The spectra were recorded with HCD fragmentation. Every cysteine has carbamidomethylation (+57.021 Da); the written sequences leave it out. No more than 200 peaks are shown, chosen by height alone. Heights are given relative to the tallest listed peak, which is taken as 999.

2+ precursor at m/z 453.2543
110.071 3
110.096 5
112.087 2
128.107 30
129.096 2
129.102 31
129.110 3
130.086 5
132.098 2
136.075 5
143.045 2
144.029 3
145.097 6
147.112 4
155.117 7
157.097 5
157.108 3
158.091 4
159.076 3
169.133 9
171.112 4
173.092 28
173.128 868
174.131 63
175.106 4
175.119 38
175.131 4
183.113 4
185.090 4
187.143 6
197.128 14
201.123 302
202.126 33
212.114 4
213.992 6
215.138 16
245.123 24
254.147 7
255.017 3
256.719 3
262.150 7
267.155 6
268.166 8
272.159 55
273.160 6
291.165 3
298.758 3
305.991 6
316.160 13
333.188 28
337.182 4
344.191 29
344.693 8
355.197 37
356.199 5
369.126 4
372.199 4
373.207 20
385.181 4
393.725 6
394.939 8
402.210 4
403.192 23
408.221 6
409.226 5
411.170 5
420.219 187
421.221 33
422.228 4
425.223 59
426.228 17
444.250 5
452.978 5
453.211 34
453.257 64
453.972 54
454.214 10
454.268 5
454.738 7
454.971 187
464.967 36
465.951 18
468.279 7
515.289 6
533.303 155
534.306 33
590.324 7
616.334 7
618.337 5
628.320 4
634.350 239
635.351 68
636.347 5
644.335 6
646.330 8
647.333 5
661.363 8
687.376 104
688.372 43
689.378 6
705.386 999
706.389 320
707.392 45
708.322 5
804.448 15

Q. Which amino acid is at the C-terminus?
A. Arginine [R].

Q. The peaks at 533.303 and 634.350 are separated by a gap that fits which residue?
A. For a gap of 101.047, the match is threonine (T), with residue mass 101.048.

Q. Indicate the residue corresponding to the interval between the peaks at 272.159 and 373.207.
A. The gap is 101.048, which matches threonine (T), residue mass 101.048.

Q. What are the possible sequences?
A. TVATISASR - 99%

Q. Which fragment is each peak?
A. imm R-17 (112.087); int. AT-28 (145.097); y1-18 (157.108); y1-17 (158.091); int. SA (159.076); int. VA (171.112); int. AT (173.092); a2 (173.128); a2+i (174.131); y1 (175.119); b2-18 (183.113); int. TI-28 (187.143); int. TI-18 (197.128); b2 (201.123); b2+i (202.126); int. TI (215.138); y2-17 (245.123); b3-18 (254.147); y2 (262.150); y5(2+) (267.155); b3 (272.159); b3+i (273.160); y3-17 (316.160); y3 (333.188); y7-18(2+) (344.191); y7-18(2+)+i (344.693); b4-18 (355.197); b4-18+i (356.199); b4 (373.207); y8-18(2+) (393.725); y4-18 (402.210); y4-17 (403.192); y4 (420.219); y4+i (421.221); y4+2i (422.228); p-18(2+) (444.250); p(2+) (453.257); b5-18 (468.279); y5-18 (515.289); y5 (533.303); y5+i (534.306); y6-18 (616.334); y6 (634.350); y6+i (635.351); y7-18 (687.376); y7 (705.386); y7+i (706.389); y7+2i (707.392); y8 (804.448)